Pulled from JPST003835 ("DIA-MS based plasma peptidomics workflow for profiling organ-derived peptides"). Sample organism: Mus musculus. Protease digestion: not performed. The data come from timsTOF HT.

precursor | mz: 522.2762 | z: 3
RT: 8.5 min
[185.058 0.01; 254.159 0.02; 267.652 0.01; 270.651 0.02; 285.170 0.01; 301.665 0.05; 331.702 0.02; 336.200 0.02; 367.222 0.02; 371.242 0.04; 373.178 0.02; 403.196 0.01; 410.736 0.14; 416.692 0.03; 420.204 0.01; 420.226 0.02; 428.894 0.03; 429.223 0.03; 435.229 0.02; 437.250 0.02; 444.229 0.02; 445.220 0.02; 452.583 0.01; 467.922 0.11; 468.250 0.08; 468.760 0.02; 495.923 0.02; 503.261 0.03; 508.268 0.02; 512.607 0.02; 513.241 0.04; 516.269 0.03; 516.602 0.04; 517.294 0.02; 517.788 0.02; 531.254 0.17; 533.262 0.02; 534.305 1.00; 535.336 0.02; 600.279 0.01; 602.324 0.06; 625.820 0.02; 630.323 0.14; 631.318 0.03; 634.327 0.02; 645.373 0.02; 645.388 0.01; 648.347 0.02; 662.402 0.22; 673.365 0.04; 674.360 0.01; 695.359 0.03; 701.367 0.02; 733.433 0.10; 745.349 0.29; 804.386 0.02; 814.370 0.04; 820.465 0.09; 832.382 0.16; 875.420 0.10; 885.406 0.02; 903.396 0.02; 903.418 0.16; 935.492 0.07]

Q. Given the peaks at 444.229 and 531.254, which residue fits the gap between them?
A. The two peaks differ by 87.025; this matches serine (S), residue mass 87.032.

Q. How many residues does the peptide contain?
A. A total of 14 residues.

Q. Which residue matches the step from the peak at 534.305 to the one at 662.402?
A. The spacing comes out at 128.097. That corresponds to lysine (K), residue mass 128.095.

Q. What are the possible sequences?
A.
1. GTRESVDSAKPRVY [0.99]

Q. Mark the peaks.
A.
  254.16 int. PR
  267.65 y4++
  331.70 y5++
  367.22 y6++
  373.18 b7++
  410.74 y7++
  416.69 b8++
  420.23 y3-NH3
  437.25 y3
  444.23 b4
  468.25 y8++
  503.26 a5
  513.24 b5-H2O
  516.27 b10++
  516.60 precursor-NH3+++
  517.79 y9++
  531.25 b5
  534.31 y4
  602.32 a6
  625.82 y11++
  630.32 b6
  634.33 b12-NH3++
  645.37 y5-NH3
  662.40 y5
  695.36 y12-NH3++
  733.43 y6
  745.35 b7
  804.39 a8
  814.37 b8-H2O
  820.47 y7
  832.38 b8
  875.42 a9
  885.41 b9-H2O
  903.42 b9
  935.49 y8

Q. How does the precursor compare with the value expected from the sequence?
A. The theoretical m/z is 522.2741, which gives an error of +4.0 ppm.

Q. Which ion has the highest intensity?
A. The signal at m/z 534.305 is annotated y4: the last 4 residues (PRVY), charge 1+.